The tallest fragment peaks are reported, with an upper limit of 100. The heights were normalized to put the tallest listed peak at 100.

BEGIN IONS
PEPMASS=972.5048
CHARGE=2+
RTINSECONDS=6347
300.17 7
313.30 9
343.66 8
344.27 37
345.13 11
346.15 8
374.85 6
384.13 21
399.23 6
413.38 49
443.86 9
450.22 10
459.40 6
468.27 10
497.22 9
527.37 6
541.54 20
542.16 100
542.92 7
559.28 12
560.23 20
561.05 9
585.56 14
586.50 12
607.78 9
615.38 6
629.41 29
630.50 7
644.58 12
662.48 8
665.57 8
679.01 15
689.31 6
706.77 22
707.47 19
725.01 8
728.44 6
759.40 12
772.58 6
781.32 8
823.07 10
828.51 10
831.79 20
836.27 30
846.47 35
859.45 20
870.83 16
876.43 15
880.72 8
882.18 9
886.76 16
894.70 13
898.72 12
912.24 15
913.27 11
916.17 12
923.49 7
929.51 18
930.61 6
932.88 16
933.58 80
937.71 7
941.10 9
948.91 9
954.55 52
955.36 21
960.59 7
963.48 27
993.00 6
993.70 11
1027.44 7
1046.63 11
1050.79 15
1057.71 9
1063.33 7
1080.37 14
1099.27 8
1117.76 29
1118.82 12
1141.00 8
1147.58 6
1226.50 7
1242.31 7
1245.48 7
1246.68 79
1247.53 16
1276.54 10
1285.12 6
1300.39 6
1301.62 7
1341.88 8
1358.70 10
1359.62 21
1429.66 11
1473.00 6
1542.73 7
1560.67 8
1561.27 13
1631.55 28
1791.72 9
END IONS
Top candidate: VSSPTLLEALSSDFLAC[Carbamidomethyl]K[Label:13C(6)] (prob. 99%)
Formula: C79[13C]6H140N20O29S; Monoisotopic mass: 1943.0017 Da; Precursor mass error: -3.4 ppm; Explained intensity: 33%; Protein: E3 ubiquitin-protein ligase TRIM56 (Trim56, Q80VI1); Species: Mus musculus; Observed mass: 1942.995 Da; Order taken from the database: V1-S3, P4-T5, C17-K18
Annotated peaks: {"313.30": "y2", "384.13": "y3", "497.22": "y4", "559.28": "y10++", "585.56": "b6", "644.58": "y5", "759.40": "y6", "828.51": "y7-H2O", "836.27": "y15++", "846.47": "y7", "880.72": "b9-H2O", "898.72": "b9", "933.58": "y8", "963.48": "prec-H2O++", "993.70": "b10-H2O", "1046.63": "y9", "1117.76": "y10", "1118.82": "y10 13C", "1246.68": "y11", "1247.53": "y11 13C", "1341.88": "y12-H2O", "1359.62": "y12", "1429.66": "b14-H2O", "1473.00": "y13", "1542.73": "b15-H2O"}

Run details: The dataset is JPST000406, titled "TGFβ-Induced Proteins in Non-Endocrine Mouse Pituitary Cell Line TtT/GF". The sample is from Mus musculus. Recorded for this sample: strain: TtT/GF; material: cultured cells; silac mix: vehicle (light) and SB431542 TGFβ receptor I inhibitor (heavy); fraction: fraction 4. Digested with trypsin. What were the spectra measured on? LTQ Orbitrap. Low-resolution MS/MS; allow 0.5 m/z on fragment masses.